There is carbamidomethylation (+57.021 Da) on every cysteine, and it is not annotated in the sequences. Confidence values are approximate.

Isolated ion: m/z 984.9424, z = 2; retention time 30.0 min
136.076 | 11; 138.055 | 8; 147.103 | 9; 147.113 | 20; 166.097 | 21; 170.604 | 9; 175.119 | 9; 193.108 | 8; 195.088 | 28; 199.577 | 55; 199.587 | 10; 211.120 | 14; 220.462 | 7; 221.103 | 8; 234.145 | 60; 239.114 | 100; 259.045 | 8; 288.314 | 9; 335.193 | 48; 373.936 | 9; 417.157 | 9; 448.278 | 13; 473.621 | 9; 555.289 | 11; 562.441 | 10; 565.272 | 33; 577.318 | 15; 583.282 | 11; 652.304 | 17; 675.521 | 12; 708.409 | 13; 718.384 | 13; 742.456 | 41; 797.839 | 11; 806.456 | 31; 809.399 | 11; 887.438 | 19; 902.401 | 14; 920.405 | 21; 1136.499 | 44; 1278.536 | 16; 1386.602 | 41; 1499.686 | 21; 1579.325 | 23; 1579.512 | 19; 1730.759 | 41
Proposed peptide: HTSGSLSYSGGENDELTSK
Confidence: almost certain, 99%
Elemental formula: C80H125N23O35 | Monoisotopic mass: 1967.8708 Da | Precursor error: -0.3 ppm | Backbone bonds with an ion: 10 of 18 | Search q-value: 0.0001 | Residues the ladder does not order: H1-T2, S3-S5, S7-Y8, G10-D14
Annotated peaks:
immonium Y	136.08
y(1)	147.11
a(2)	211.12
b(2)-H2O	221.10
y(2)	234.15
b(2)	239.11
y(3)	335.19
y(4)	448.28
a(6)	555.29
b(6)-H2O	565.27
y(5)	577.32
b(6)	583.28
b(7)-H2O	652.30
b(9)-H2O	902.40
b(9)	920.41
y(11)	1136.50
y(13)	1386.60
y(14)	1499.69
y(17)	1730.76

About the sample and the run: Sample from Schistosoma mansoni. The sample: material: esophageal fragment; time: adult, 45 days after mouse infection. Proteolytic enzyme: trypsin.